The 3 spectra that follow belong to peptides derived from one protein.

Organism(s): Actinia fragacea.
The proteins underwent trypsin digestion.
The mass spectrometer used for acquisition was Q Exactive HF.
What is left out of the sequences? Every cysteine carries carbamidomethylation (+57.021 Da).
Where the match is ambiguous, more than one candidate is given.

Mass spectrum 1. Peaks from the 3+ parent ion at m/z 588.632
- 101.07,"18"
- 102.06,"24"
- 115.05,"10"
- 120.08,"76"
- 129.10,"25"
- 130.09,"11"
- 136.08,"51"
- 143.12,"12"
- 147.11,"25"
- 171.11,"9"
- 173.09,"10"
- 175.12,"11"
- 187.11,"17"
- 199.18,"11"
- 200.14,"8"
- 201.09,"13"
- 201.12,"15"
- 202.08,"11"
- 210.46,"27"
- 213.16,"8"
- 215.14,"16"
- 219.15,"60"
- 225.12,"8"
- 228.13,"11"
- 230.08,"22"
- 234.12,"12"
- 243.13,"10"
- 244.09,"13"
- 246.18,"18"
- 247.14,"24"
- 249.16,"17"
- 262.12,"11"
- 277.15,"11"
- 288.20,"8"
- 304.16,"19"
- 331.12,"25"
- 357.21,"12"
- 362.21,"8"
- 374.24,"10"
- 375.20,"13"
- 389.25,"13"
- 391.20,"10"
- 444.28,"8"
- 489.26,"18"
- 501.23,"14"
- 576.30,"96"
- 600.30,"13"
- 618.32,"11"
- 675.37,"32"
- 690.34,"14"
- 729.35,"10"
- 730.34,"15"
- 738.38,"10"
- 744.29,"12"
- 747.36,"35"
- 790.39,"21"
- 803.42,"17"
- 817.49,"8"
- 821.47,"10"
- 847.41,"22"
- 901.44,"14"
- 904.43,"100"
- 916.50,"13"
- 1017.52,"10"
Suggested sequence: FVGLSNELGGDVSDQVK [very strong]
Marked peaks:
  101.07 immonium Q
  102.06 immonium E
  115.05 int GG
  120.08 immonium F
  129.10 y1-H2O
  130.09 y1-NH3
  143.12 int GL-CO
  147.11 y1
  171.11 int GL
  187.11 int VS
  200.14 int QV-CO
  201.12 int LS
  202.08 int SN
  215.14 int EL-CO
  219.15 a2
  225.12 int EL-H2O
  228.13 int QV
  230.08 int GGD
  243.13 int EL
  244.09 int NE
  246.18 y2
  247.14 b2
  304.16 b3
  331.12 int SNE
  357.21 y3-NH3
  374.24 y3
  489.26 y4
  576.30 y5
  618.32 b6
  675.37 y6
  729.35 b7-H2O
  730.34 b7-NH3
  747.36 b7
  790.39 y7
  847.41 y8
  904.43 y9
  1017.52 y10

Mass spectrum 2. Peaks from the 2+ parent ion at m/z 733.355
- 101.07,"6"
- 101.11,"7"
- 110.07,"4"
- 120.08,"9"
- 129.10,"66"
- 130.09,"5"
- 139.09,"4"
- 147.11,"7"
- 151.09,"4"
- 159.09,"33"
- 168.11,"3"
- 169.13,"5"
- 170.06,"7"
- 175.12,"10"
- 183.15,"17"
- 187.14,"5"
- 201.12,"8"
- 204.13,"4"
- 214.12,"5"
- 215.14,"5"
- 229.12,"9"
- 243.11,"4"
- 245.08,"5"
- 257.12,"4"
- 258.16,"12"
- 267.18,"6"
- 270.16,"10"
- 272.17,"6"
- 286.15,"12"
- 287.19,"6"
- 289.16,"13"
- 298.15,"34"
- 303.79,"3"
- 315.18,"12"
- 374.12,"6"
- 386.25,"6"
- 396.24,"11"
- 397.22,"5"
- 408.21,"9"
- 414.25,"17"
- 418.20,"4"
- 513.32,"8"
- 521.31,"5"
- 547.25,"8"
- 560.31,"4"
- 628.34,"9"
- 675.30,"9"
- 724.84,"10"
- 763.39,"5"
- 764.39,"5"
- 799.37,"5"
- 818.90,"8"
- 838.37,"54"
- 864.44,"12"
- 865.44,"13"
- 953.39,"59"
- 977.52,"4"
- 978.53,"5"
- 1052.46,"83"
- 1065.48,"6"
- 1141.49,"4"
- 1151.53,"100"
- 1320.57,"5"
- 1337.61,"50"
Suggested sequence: KWVVDYQEENR [very strong]
Marked peaks:
  101.07 immonium Q
  101.11 a1
  159.09 immonium W
  175.12 y1
  258.16 int WV-CO
  286.15 int WV
  287.19 a2
  289.16 y2
  298.15 b2-NH3
  315.18 b2
  386.25 a3
  396.24 b3-H2O
  397.22 b3-NH3
  414.25 b3
  418.20 y3
  513.32 b4
  547.25 y4
  628.34 b5
  675.30 y5
  724.84 prec-NH3++
  838.37 y6
  953.39 y7
  1052.46 y8
  1151.53 y9
  1320.57 y10-NH3
  1337.61 y10

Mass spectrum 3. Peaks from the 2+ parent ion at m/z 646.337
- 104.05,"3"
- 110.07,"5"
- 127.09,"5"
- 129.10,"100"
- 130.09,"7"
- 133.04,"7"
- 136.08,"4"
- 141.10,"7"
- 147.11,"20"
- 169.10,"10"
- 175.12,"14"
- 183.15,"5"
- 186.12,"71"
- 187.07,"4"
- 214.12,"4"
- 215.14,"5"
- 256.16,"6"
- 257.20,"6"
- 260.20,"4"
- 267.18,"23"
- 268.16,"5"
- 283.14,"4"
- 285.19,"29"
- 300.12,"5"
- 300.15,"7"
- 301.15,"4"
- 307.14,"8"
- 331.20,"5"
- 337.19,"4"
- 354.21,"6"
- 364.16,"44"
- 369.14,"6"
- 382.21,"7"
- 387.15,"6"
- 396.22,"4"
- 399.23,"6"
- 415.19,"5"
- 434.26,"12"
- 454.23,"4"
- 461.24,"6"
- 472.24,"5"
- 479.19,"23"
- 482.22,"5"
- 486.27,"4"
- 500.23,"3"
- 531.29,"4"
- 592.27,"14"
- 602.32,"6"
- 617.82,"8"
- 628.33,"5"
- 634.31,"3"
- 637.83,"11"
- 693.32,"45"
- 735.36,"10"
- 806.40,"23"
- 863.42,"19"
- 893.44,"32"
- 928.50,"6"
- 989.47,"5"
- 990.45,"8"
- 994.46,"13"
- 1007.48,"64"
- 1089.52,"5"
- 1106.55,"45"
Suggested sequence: GKVNSITLDGCK [very strong]
Marked peaks:
  129.10 y1-H2O
  130.09 y1-NH3
  133.04 immonium C(cam)
  147.11 y1
  169.10 b2-NH3
  186.12 b2
  214.12 int VN
  215.14 int IT
  257.20 a3
  267.18 b3-H2O
  268.16 b3-NH3
  283.14 int VNS-H2O
  285.19 b3
  301.15 int VNS
  307.14 y2
  364.16 y3
  382.21 b4-NH3
  399.23 b4
  479.19 y4
  486.27 b5
  592.27 y5
  617.82 y11++
  637.83 prec-NH3++
  693.32 y6
  806.40 y7
  893.44 y8
  928.50 b9
  989.47 y9-H2O
  990.45 y9-NH3
  1007.48 y9
  1089.52 y10-NH3
  1106.55 y10

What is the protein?
Adenylyl cyclase-associated protein (LOC116292297, A0A6P8HGA7, Actinia tenebrosa).

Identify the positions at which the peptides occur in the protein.
FVGLSNELGGDVSDQVK (50-66), KWVVDYQEENR (316-326), GKVNSITLDGCK (352-363).

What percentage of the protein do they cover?
40 out of 461 residues (9%).